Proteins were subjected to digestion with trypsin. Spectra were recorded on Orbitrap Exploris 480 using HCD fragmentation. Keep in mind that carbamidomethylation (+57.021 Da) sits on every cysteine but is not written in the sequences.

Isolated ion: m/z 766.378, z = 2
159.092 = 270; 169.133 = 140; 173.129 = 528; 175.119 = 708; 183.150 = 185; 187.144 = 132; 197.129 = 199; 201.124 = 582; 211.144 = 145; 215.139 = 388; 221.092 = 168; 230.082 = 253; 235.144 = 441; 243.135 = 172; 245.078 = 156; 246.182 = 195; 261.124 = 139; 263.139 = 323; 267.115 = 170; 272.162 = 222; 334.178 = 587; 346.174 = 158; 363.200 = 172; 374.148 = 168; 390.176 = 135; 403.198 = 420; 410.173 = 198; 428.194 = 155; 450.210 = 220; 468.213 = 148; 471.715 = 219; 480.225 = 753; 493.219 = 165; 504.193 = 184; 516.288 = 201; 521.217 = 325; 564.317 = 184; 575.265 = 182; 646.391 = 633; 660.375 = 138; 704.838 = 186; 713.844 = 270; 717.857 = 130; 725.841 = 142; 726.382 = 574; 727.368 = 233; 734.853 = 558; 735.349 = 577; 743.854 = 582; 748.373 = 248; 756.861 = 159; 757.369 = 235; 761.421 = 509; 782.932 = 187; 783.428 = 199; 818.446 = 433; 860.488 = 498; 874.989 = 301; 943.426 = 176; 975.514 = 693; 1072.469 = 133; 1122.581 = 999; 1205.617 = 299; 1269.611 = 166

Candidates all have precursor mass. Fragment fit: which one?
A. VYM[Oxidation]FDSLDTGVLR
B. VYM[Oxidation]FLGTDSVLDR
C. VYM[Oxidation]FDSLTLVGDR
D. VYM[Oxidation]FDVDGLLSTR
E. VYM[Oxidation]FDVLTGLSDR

VYM[Oxidation]FDVDGLLSTR (D).

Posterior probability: 99%
Assigned peaks: 175.119: y_1, 235.144: a_2, 263.139: b_2, 346.174: y_3-NH3, 363.200: y_3, 410.173: b_3, 646.391: y_6, 757.369: parent-H2O 2+, 761.421: y_7, 860.488: y_8, 975.514: y_9, 1122.581: y_10, 1205.617: y_11-CH4SO, 1269.611: y_11